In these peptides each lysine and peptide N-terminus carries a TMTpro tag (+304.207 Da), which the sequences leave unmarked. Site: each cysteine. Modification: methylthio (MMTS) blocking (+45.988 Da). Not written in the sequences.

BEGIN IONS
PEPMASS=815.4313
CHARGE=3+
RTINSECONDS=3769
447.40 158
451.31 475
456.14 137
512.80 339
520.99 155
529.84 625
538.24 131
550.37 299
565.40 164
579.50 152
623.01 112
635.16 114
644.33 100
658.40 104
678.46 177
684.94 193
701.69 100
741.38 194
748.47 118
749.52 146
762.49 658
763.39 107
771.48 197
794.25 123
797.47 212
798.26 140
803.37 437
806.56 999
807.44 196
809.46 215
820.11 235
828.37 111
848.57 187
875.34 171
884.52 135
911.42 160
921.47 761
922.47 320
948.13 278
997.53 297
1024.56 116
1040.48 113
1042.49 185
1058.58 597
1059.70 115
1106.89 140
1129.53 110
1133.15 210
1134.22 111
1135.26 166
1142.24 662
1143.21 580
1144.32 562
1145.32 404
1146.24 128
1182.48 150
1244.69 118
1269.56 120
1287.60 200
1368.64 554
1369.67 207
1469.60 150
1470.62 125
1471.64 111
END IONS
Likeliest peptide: TCSVSTLSASVHN(deam)GAQVK, 0.99
Mods: deamidation on N13; Molecular formula: C90[13C]14H176N24[15N]4O34S2; Explained intensity: 57%; Bonds covered: 13 of 17; Organism: Homo sapiens; Measured neutral mass: 2443.272 Da; Residues the ladder does not order: T1-V4, T6-L7
Ion assignments:
* 806.56 = y5+
* 921.47 = y6+
* 762.49 = b12++
* 529.84 = y7++
* 1058.58 = y7+
* 1368.64 = b11-H2O+
* 451.31 = y1+
* 922.47 = y6+ M+1
* 550.37 = y2+
* 997.53 = b17++
* 948.13 = b16++
* 820.11 = b13++
* 1369.67 = b11-H2O+ M+1
* 1287.60 = b10+
* 807.44 = y5+ M+1
* 741.38 = b4+
* 684.94 = b11-H2O++
* 848.57 = b14++
* 1042.49 = b7+
* 678.46 = y3+
* 911.42 = b6-H2O+
* 579.50 = y8++
* 749.52 = y4+
* 1269.56 = b10-H2O+
* 1244.69 = y9+
* 1024.56 = b7-H2O+
* 1059.70 = y7+ M+1
* 623.01 = y9++
* 828.37 = b5+
* 1129.53 = b8+
* 658.40 = y10++
* 644.33 = b10++

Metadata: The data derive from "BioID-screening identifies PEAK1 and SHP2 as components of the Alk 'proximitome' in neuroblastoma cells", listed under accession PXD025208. Sample: Homo sapiens. Protein digestion was performed with trypsin. How were the spectra acquired? On Orbitrap Fusion Lumos, using CID. The fragment scans are low resolution (about ±0.5 m/z).